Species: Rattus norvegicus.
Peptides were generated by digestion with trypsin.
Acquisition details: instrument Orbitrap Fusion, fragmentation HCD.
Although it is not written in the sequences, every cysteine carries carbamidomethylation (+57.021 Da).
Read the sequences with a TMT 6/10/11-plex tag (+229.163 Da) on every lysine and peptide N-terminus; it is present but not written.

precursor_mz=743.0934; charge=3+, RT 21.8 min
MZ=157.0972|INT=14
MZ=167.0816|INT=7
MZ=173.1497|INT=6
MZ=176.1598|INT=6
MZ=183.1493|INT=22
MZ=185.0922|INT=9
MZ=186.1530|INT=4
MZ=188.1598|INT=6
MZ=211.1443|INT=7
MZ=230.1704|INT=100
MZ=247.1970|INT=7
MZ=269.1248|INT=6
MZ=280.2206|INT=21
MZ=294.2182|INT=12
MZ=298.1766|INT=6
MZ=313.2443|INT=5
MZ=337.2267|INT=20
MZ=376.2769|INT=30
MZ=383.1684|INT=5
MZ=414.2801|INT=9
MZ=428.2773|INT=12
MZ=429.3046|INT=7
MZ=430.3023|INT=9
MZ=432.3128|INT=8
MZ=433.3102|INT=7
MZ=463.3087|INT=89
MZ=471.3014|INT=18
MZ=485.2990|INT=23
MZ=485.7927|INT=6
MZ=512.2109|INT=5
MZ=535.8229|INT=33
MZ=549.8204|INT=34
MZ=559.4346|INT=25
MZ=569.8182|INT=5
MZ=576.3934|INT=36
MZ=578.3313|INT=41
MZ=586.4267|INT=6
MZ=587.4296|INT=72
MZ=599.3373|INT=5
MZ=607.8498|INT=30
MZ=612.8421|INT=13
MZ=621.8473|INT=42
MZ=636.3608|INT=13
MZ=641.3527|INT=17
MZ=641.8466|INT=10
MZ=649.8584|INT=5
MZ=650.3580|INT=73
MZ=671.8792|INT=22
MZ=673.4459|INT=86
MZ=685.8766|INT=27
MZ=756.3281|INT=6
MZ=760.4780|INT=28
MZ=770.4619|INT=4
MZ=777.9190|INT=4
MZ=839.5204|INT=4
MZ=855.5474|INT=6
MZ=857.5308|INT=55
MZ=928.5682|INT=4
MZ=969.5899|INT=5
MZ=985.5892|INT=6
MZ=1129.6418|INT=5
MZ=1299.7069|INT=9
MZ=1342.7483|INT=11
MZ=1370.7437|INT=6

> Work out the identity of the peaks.
157.0972	int(PS-CO)
167.0816	int(PS-H2O)
183.1493	int(PL-CO)
185.0922	int(PS)
211.1443	int(PL)
230.1704	whole tag
269.1248	int(PGN)
294.2182	b1^2
298.1766	int(SPL)
337.2267	y4^2
376.2769	y1
383.1684	int(PGNN)
428.2773	b4^2
463.3087	y2
485.2990	b5^2
512.2109	int(PGNNE)
549.8204	b6^2
559.4346	a1
569.8182	b7-NH3^2
576.3934	y3
578.3313	b7^2
587.4296	b1
612.8421	b8-H2O^2
621.8473	b8^2
641.3527	b9-H2O^2
641.8466	b9-NH3^2
650.3580	b9^2
673.4459	y4
685.8766	b10^2
760.4780	y5
777.9190	b12^2
839.5204	y6-H2O
855.5474	b4
857.5308	y6
928.5682	y7
969.5899	b5
985.5892	y8
1129.6418	y10
1299.7069	b9
1342.7483	a10
1370.7437	b10

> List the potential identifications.
KPGNNEGSGAPSPLSK, 0.99

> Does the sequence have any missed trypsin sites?
There are none.

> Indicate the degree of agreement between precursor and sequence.
The m/z calculates to 743.0932, so the error is +0.3 ppm.